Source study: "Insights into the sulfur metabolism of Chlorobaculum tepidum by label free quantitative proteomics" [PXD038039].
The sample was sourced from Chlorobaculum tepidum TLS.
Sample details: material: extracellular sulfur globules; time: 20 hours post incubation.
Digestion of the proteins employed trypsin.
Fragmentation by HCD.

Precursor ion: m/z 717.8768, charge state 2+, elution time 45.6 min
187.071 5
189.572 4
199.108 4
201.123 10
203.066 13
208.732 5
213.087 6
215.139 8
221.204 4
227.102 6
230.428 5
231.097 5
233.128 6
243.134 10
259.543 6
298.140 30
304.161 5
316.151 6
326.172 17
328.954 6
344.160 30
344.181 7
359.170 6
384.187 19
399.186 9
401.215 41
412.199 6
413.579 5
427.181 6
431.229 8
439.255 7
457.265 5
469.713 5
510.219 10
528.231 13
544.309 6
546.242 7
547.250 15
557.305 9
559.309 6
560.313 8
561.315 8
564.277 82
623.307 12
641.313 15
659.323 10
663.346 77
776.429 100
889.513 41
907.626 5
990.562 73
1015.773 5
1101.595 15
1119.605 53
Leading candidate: DSIETLLVYPER, almost certain
Precursor mass error: -0.8 ppm; Intensity explained: 79%; Bond coverage: 9 of 11; From protein: Adenylosuccinate lyase (purB, Q8KDQ6); Position in protein: 329-340; Observed mass: 1433.739 Da; Order taken from the database: D1-S2, E11-R12
Interpreted peaks: {"304.161": "y2", "401.215": "y3", "564.277": "y4", "663.346": "y5", "776.429": "y6", "889.513": "y7", "990.562": "y8", "1119.605": "y9", "203.066": "b2", "316.151": "b3", "546.242": "b5", "659.323": "b6", "384.187": "y3-NH3", "547.250": "y4-NH3", "1101.595": "y9-H2O", "298.140": "b3-H2O", "427.181": "b4-H2O", "528.231": "b5-H2O", "641.313": "b6-H2O", "199.108": "PE-CO internal", "201.123": "SI internal", "213.087": "ET-H2O internal", "215.139": "TL internal", "227.102": "PE internal", "231.097": "ET internal", "243.134": "IE internal", "326.172": "IET-H2O internal", "344.181": "IET internal", "457.265": "IETL internal"}